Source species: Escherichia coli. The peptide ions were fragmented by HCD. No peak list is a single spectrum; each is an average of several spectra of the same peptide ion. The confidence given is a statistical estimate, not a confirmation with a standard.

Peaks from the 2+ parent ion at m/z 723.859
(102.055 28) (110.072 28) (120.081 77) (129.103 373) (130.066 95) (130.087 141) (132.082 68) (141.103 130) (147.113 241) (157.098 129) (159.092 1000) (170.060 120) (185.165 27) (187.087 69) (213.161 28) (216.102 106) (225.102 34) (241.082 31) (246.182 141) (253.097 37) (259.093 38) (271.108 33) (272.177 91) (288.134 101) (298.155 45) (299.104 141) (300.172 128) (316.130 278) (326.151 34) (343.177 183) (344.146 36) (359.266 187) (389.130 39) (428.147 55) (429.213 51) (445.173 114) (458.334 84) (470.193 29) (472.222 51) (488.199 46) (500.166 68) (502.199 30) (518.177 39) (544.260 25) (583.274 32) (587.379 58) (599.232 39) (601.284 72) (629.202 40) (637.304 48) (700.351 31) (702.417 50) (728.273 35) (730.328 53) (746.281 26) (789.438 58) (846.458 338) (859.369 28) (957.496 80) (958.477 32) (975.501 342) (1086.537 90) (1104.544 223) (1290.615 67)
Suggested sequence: [Carbamyl]-IWEEGSDEVLVK (0.99)
Modified residues: carbamylation on the N-terminus
Monoisotopic mass: 1445.7038 Da
Explained intensity: 71%
Cleavages seen: 10 of 11
Assigned peaks:
(102.055 28)(Imm-E) (110.072 28)(unassigned) (120.081 77)(unassigned) (129.103 373)(a1) (130.066 95)(unassigned) (130.087 141)(y1-NH3) (132.082 68)(unassigned) (141.103 130)(unassigned) (147.113 241)(y1) (157.098 129)(b1) (159.092 1000)(Imm-W) (170.060 120)(unassigned) (185.165 27)(internal VL-CO) (187.087 69)(unassigned) (213.161 28)(internal VL) (216.102 106)(unassigned) (225.102 34)(unassigned) (241.082 31)(internal EE-H2O) (246.182 141)(y2) (253.097 37)(unassigned) (259.093 38)(internal EE) (271.108 33)(unassigned) (272.177 91)(unassigned) (288.134 101)(internal WE-CO) (298.155 45)(unassigned) (299.104 141)(unassigned) (300.172 128)(unassigned) (316.130 278)(internal WE) (326.151 34)(unassigned) (343.177 183)(b2) (344.146 36)(internal DEV) (359.266 187)(y3) (389.130 39)(internal EGSD) (428.147 55)(unassigned) (429.213 51)(unassigned) (445.173 114)(internal WEE) (458.334 84)(y4) (470.193 29)(unassigned) (472.222 51)(b3) (488.199 46)(unassigned) (500.166 68)(unassigned) (502.199 30)(internal WEEG) (518.177 39)(unassigned) (544.260 25)(y10-NH3^2) (583.274 32)(unassigned) (587.379 58)(y5) (599.232 39)(unassigned) (601.284 72)(unassigned) (629.202 40)(unassigned) (637.304 48)(y11-NH3^2) (700.351 31)(unassigned) (702.417 50)(unassigned) (728.273 35)(unassigned) (730.328 53)(unassigned) (746.281 26)(unassigned) (789.438 58)(y7) (846.458 338)(y8) (859.369 28)(unassigned) (957.496 80)(y9-H2O) (958.477 32)(y9-NH3) (975.501 342)(y9) (1086.537 90)(y10-H2O) (1104.544 223)(y10) (1290.615 67)(y11)